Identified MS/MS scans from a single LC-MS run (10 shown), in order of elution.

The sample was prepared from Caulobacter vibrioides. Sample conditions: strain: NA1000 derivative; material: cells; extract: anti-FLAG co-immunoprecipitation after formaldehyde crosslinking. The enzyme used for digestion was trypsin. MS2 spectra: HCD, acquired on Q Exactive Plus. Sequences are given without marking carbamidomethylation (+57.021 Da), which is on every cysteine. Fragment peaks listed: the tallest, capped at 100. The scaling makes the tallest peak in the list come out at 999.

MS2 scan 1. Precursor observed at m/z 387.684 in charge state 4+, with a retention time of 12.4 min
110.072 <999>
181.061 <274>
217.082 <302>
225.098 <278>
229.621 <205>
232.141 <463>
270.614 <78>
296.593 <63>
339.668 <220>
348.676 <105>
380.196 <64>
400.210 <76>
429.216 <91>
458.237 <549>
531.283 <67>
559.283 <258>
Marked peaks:
232.14	y2
458.24	y4
229.62	y4++
559.28	y5
348.68	y6++
339.67	y6-H2O++
531.28	y10-H2O++
217.08	a2
225.10	internal SH
110.07	immonium H
Ranked matches:
- DESHAVNVHTPEGR: high
Monoisotopic mass: 1546.7124 Da; Explained intensity: 84%; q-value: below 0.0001; Order not fixed by the main ion series: D1-V8, P11-E12, G13-R14

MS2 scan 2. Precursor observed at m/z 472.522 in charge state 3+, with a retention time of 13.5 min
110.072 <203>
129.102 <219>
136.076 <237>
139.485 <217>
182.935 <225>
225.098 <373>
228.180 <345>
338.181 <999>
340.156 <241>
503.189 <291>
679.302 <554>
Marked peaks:
338.18	y2
679.30	y5
340.16	y5++
225.10	b2
503.19	b4
110.07	immonium H
136.08	immonium Y
Ranked matches:
- SHYDM[+15.9949]SPEDYR: high
Monoisotopic mass: 1414.5459 Da; Explained intensity: 74%; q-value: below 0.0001; Order not fixed by the main ion series: S1-H2, Y3-D4, M5-S6, P7-D9, Y10-R11

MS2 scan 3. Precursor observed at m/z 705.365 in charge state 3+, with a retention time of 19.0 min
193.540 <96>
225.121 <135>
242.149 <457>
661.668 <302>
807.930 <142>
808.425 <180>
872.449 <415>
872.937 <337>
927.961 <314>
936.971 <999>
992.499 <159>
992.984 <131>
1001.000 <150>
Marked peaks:
807.93	y15++
872.45	y16++
936.97	y17++
1001.00	y18++
242.15	b2
225.12	b2-NH3
808.43	y15++ 13C
Ranked matches:
- IQEETNRPGSDGTALRELK: high
Monoisotopic mass: 2113.0764 Da; Explained intensity: 65%; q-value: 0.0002; Order not fixed by the main ion series: T5-K19

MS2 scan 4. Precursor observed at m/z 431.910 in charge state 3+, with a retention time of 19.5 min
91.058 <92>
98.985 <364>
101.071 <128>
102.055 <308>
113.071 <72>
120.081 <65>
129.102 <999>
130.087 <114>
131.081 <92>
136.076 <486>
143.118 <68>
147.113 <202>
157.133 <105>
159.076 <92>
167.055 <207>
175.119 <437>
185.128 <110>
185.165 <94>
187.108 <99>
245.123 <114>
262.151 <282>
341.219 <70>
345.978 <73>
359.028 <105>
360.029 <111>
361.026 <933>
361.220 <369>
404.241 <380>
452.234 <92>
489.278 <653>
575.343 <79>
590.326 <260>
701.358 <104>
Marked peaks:
175.12	y1
262.15	y2
361.22	y3
489.28	y5
590.33	y6
245.12	y2-NH3
701.36	y7-H2O
102.06	immonium E
136.08	immonium Y
Ranked matches:
- YKALVETGAVSR: high
Monoisotopic mass: 1292.7089 Da; Explained intensity: 39%; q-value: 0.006; Order not fixed by the main ion series: Y1-E6, G8-A9

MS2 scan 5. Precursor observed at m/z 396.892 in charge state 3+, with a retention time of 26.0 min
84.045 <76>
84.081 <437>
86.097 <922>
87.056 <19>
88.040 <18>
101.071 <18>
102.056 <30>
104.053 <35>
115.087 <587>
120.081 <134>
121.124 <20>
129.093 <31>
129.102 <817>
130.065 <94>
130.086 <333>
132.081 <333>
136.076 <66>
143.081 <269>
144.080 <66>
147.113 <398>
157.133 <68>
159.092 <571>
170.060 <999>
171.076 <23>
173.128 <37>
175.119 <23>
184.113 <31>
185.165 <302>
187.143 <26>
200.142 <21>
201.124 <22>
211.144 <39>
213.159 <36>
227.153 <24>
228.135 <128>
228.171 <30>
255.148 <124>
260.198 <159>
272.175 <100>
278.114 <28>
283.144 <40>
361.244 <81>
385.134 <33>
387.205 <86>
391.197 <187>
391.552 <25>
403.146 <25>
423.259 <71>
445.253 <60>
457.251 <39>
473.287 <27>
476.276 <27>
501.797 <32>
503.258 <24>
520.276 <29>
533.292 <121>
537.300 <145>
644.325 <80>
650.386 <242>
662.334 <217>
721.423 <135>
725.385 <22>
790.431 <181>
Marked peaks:
147.11	y1
260.20	y2
361.24	y3
476.28	y4
533.29	y5
662.33	y6
790.43	y7
445.25	y8++
501.80	y9++
129.10	y1-H2O
130.09	y1-NH3
644.33	y6-H2O
387.21	y7-NH3++
272.18	a2
403.15	internal EGDT
84.05	immonium E-H2O
84.08	immonium K-NH3
86.10	immonium L/I
88.04	immonium D
102.06	immonium E
159.09	immonium W
Ranked matches:
- WLVKEGDTIK: very high
Monoisotopic mass: 1187.6550 Da; Explained intensity: 51%; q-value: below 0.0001; Order not fixed by the main ion series: none
Likely also present: AALNYLK (2+, m/z 396.73): b2 143.08, y3 423.26, y4 537.30, y5 650.39, y6 721.42

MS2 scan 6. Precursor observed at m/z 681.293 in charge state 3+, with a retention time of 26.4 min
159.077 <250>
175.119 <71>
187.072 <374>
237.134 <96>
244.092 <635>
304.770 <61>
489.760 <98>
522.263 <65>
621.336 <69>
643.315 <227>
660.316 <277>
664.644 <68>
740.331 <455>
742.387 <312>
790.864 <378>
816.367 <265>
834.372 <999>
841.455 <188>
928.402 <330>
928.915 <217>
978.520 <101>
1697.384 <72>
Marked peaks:
175.12	y1
660.32	y12++
740.33	y13++
790.86	y14++
834.37	y15++
928.40	y17++
187.07	b2
244.09	b3
816.37	y7-NH3
159.08	a2
Ranked matches:
- DAGMSTCCGGIVGMGEQRR: high
Monoisotopic mass: 2040.8598 Da; Explained intensity: 72%; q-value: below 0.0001; Order not fixed by the main ion series: D1-A2, C8-R18

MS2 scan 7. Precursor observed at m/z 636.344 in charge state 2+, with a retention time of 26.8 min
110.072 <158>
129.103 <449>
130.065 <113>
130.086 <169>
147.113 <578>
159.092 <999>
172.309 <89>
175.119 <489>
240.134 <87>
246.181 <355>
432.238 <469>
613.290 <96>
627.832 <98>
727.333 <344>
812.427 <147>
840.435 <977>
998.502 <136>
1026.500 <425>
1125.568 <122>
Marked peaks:
147.11	y1
246.18	y2
613.29	b5
727.33	b6
1026.50	b8
1125.57	b9
129.10	y1-H2O
130.09	y1-NH3
998.50	a8
627.83	prec-NH3++
159.09	immonium W
Ranked matches:
- RETPENLWVK: very high
Monoisotopic mass: 1270.6670 Da; Explained intensity: 60%; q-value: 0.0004; Order not fixed by the main ion series: R1-E5, L7-W8

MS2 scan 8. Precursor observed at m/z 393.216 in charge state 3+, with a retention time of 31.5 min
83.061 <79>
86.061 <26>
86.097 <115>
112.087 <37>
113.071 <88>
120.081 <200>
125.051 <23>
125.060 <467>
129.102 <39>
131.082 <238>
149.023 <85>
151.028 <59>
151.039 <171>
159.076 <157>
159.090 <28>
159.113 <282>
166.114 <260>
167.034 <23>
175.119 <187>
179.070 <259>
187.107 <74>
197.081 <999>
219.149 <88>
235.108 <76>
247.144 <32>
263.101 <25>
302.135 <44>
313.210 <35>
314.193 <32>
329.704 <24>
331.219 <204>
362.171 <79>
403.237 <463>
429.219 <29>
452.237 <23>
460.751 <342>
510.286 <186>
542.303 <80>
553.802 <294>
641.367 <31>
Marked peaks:
175.12	y1
331.22	y2
166.11	y2++
329.70	y5++
403.24	y6++
460.75	y7++
510.29	y8++
553.80	y9++
159.08	b2
313.21	y2-H2O
314.19	y2-NH3
429.22	y3-NH3
542.30	y4-NH3
641.37	y5-NH3
452.24	y7-NH3++
131.08	a2
159.11	internal SV-CO
187.11	internal SV
219.15	internal FV-CO
235.11	internal DF-CO
247.14	internal FV
263.10	internal DF
302.14	internal SVD
362.17	internal VDF
86.10	immonium L/I
112.09	immonium R-NH3
120.08	immonium F
Ranked matches:
- ASVDFVLDRR: very high
Monoisotopic mass: 1176.6251 Da; Explained intensity: 61%; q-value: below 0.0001; Order not fixed by the main ion series: V6-D8

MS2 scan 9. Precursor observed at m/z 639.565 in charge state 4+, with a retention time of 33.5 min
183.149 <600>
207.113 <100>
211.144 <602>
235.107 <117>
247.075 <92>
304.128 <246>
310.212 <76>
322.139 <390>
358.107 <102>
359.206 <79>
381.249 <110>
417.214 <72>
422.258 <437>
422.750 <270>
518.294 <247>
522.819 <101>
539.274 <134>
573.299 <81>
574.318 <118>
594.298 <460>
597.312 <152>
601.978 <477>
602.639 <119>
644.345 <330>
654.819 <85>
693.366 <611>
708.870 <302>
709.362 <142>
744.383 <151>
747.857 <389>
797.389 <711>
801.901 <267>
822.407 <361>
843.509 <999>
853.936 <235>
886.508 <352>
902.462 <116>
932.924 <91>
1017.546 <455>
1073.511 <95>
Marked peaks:
574.32	y6
886.51	y9
1017.55	y10
644.35	y13++
708.87	y14++
744.38	y15++
801.90	y16++
594.30	b6
693.37	b7
822.41	b8
Ranked matches:
- AHGLTNVEMDAEGNVMGVRPGTATK: high
Monoisotopic mass: 2554.2268 Da; Explained intensity: 31%; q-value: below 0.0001; Order not fixed by the main ion series: A1-N6, G13-V15, G17-R19, P20-K25

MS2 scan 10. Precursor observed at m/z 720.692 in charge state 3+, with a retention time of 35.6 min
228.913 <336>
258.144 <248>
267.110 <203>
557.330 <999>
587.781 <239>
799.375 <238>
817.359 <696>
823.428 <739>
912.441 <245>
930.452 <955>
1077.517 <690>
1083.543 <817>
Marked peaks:
557.33	y5
823.43	y7
1083.54	y9
817.36	b7
930.45	b8
1077.52	b9
587.78	b10++
258.14	y2-H2O
912.44	b8-H2O
267.11	internal HE
Ranked matches:
- ETSDREVIFPYHEPLAEK: high
Monoisotopic mass: 2159.0535 Da; Explained intensity: 91%; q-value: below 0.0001; Order not fixed by the main ion series: E1-V7, H12-E13, P14-K18